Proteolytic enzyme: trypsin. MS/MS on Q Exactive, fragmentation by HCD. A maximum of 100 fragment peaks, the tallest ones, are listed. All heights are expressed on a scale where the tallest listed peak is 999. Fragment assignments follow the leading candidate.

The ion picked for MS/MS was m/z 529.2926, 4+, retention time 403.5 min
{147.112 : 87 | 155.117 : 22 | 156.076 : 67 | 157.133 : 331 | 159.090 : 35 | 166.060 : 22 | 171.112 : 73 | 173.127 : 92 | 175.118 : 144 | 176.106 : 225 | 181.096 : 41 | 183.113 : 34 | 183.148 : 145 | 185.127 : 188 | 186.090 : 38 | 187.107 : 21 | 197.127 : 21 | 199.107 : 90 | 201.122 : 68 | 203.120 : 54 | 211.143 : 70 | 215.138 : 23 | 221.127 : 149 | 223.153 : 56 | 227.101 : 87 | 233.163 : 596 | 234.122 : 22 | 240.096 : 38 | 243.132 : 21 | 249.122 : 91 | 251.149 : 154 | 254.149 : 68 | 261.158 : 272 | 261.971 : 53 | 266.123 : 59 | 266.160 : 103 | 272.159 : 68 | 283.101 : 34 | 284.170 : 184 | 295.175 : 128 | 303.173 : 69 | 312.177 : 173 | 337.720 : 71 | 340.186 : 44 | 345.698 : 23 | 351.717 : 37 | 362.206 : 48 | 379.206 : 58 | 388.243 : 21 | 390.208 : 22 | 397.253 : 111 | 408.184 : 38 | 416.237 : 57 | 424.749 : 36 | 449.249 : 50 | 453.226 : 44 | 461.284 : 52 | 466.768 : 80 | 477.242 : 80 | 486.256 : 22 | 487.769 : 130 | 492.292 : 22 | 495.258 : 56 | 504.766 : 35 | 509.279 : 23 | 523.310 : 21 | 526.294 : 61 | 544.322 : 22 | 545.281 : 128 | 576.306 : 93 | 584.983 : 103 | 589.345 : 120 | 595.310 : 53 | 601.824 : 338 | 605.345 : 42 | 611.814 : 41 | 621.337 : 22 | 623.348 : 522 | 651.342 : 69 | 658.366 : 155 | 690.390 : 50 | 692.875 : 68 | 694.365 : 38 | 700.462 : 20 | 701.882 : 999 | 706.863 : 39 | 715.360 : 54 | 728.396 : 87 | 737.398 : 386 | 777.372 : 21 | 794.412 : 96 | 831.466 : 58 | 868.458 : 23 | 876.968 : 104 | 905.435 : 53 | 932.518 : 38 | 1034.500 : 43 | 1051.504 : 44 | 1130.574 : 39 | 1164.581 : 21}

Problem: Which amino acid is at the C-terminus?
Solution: Lysine (K).

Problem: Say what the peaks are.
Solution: 147.112 -> y1, 284.170 -> y2, 397.253 -> y3, 526.294 -> y4, 176.106 -> y4+++, 623.348 -> y5, 312.177 -> y5++, 794.412 -> y7, 1051.504 -> y9, 715.360 -> y12++, 477.242 -> y12+++, 876.968 -> y15++, 584.983 -> y15+++, 261.158 -> b2, 362.206 -> b3, 266.160 -> y2-H2O, 303.173 -> y5-H2O++, 905.435 -> y8-NH3, 453.226 -> y8-NH3++, 868.458 -> y15-NH3++, 466.768 -> b8-H2O++, 523.310 -> b9-H2O++, 233.163 -> a2, 340.186 -> int PEL, 379.206 -> int LHQ, 461.284 -> int PILH, 492.292 -> int ILHQ, 589.345 -> int PILHQ

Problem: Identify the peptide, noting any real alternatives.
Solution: IFTPILHQIEQGNPELHK
Est. probability: 99%
Other contenders: none close

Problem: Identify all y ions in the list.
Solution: y1, y2, y3, y4, y5, y7, y9, y12 and y15.

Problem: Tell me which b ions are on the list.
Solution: b2 and b3.

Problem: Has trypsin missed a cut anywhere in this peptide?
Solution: Missed cleavages: none.

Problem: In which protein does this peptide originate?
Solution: Glucose-6-phosphate 1-dehydrogenase (TRIADDRAFT_24087, B3RUQ3, Trichoplax adhaerens), residues 426 to 443.